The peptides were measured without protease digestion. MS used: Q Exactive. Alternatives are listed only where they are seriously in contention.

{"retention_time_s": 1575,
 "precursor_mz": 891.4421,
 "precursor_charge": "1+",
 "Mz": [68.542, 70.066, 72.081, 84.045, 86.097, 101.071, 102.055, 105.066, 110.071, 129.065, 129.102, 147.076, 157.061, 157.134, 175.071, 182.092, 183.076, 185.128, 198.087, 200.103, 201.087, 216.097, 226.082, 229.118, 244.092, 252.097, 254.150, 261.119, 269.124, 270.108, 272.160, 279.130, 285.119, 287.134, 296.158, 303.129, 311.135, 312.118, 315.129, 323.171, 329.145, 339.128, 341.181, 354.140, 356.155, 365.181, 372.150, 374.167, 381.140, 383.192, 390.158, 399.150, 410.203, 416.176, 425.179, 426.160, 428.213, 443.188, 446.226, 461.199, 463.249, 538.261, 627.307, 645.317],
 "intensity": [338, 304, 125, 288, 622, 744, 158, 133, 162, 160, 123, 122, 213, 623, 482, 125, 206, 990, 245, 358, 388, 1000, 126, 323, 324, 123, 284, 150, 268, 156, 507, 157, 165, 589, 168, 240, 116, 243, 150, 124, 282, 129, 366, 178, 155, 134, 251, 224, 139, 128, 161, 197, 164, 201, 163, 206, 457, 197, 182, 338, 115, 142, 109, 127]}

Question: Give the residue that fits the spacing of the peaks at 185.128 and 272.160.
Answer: Spacing 87.032 -> serine (S), residue mass 87.032.

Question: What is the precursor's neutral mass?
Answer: The neutral mass is 890.435 Da, from (m/z − 1.00728) × 1.

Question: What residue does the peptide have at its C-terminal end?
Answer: The residue is valine (V).

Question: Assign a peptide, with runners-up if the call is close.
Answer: ALSSSQAEV (prob. 99%)

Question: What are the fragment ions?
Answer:
Imm-V 72.08
Imm-E-H2O 84.05
Imm-L/I 86.10
Imm-Q 101.07
Imm-E 102.06
a2 157.13
b2 185.13
y2-H2O 229.12
internal-SQA-H2O 269.12
b3 272.16
internal-SSQ-H2O 285.12
internal-SQA 287.13
internal-SSQ 303.13
internal-QAE-H2O 311.14
internal-QAE 329.15
b4-H2O 341.18
internal-SSQA 374.17
internal-SQAE 416.18
b5-H2O 428.21
b5 446.23
b7-H2O 627.31
b7 645.32

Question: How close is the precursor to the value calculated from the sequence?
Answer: m/z (calc) = 891.4418; error = +0.3 ppm.

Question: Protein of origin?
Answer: Kinesin-like protein KIFC1 (KIFC1, Q9BW19), residues 261 to 269.

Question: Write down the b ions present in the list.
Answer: b2, b3, b5 and b7.

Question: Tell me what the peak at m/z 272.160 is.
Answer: m/z 272.160 is due to b3, that is, the first 3 residues (ALS), charge 1+.